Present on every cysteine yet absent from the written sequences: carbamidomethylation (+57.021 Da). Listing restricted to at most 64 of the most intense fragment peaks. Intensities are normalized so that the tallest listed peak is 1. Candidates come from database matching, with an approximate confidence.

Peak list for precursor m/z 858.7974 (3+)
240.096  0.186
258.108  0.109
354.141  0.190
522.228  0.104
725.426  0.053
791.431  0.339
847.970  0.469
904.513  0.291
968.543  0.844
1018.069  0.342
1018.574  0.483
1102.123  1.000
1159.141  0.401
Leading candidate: EQNPAVQIIGLQPMEGSAIPGIRR [0.90]
PTMs: none; Molecular formula: C111H188N34O34S; Calculated mass: 2573.3748 Da; Mass error: -1.7 ppm; Intensity explained: 99%; Bond coverage: 7 of 23; From protein: Cysteine synthase (cysM, Q88MC0); Taxon: Pseudomonas putida; Measured neutral mass: 2573.370 Da
Ions assigned: 240.096: b2-H2O | 258.108: b2 | 354.141: b3-H2O | 522.228: b5-H2O | 791.431: y15(2+) | 847.970: y16(2+) | 904.513: y17(2+) | 968.543: y18(2+) | 1018.069: y19(2+) | 1018.574: y19(2+) iso1 | 1102.123: y21(2+) | 1159.141: y22(2+)

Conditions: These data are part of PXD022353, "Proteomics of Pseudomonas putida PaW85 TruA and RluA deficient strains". Source organism: Pseudomonas putida KT2440. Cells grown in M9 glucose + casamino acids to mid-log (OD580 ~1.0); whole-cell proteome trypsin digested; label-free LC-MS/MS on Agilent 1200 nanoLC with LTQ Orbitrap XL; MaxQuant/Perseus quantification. Sample details: strain: PaW85 (KT2440 isogenic); material: whole cells; genotype: wild type; medium: M9 glucose + casamino acids; time: mid-log phase. Digest: trypsin. Analysis was carried out on LTQ Orbitrap XL.